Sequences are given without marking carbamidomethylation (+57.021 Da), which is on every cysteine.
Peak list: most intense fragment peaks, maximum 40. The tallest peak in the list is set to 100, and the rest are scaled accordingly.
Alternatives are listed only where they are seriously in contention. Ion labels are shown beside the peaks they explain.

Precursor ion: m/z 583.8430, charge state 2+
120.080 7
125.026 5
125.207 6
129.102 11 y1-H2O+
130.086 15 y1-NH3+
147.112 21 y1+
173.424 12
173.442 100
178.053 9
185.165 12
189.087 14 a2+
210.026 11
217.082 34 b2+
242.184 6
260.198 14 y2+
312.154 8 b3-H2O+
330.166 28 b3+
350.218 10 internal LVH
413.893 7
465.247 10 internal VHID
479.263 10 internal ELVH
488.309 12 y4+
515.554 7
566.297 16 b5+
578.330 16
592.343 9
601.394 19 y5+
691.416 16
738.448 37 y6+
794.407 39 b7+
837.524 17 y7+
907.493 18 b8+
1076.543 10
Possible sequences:
* SELVHIDIIK (confidence 0.99)
Mods: none | Calculated mass: 1165.6707 Da | Mass error: +0.7 ppm | Matched intensity: 58% | Source protein: Dynein axonemal intermediate chain 1 (Dnai1, Q8C0M8) | Location: 469-478 | Organism: Mus musculus | Residues the ladder does not order: S1-E2

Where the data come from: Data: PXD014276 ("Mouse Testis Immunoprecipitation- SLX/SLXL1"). Species sampled: Mus musculus. The sample: material: testis lysate; treatment: SLX/SLXL1 antibody immunoprecipitation. The digestion used trypsin. MS/MS fragmentation: HCD.